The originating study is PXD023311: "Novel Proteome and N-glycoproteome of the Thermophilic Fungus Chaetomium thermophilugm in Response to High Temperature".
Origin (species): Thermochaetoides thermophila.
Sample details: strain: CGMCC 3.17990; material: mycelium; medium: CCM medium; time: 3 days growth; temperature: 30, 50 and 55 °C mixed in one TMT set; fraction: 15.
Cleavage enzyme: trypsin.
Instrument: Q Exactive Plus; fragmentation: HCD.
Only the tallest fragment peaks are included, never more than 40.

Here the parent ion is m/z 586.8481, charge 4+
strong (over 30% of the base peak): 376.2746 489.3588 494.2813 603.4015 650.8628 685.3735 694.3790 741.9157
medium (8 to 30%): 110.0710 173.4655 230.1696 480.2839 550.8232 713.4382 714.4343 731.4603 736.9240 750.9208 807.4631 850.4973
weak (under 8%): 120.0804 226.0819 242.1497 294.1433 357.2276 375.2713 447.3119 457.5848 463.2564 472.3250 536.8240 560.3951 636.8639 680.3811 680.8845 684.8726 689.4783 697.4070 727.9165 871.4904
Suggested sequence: (tmt)-LIEQHHLAESIIQNLK(tmt)
Estimated probability: 99%
Alternatives: none
Modified residues: a TMT 6/10/11-plex tag on the N-terminus and a TMT 6/10/11-plex tag on K16; Elemental formula: C100[13C]8H180N26[15N]2O29; Calculated mass: 2343.3680 Da; Bond coverage: 11 of 15; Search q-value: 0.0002; From protein: Guanine nucleotide exchange factor synembryn-like protein (CTHT_0058870, G0SCZ0); Position in protein: 113-128; Neutral mass: 2343.363 Da; Residues the ladder does not order: L1-Q4, A8-E9
Peak identities: imm H 110.0710, intact tag 230.1696, IQ internal 242.1497, y1 376.2746, b10^3+ 463.2564, y2 489.3588, b6^2+ 494.2813, b7^2+ 550.8232, y3 603.4015, b9^2+ 650.8628, b10-18^2+ 685.3735, b10^2+ 694.3790, b4 713.4382, y4-17 714.4343, y4 731.4603, b11-18^2+ 741.9157, b11^2+ 750.9208, b12^2+ 807.4631, b5 850.4973, b13^2+ 871.4904